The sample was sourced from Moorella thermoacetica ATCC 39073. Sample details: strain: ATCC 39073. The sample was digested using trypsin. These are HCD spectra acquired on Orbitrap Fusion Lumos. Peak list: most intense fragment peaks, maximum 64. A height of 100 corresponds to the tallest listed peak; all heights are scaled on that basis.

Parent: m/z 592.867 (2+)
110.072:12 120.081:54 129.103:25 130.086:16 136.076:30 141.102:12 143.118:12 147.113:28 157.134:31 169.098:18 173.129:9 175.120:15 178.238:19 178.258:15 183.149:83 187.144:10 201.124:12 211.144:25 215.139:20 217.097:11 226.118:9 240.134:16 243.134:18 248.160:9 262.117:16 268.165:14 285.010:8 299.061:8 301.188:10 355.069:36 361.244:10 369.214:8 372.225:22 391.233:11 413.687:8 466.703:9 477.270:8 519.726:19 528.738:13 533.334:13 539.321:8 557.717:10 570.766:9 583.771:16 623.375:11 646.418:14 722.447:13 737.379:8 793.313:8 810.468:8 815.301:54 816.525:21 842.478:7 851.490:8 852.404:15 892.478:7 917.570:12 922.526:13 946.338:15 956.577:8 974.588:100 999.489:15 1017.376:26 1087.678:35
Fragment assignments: 129.103 is y1-H2O, 130.086 is y1-NH3, 147.113 is y1, 183.149 is a2, 211.144 is b2, 268.165 is b3, 369.214 is b4, 533.334 is y5, 539.321 is b6, 646.418 is y6, 816.525 is y8, 917.570 is y9, 956.577 is y10-H2O, 974.588 is y10, 1087.678 is y11
Rank 1: PLGTGIITTAIK
Chance of being right: 0.99
PTMs: none
Bonds covered: 7 of 11
Order not fixed by the main ion series: G5-I6, T8-I11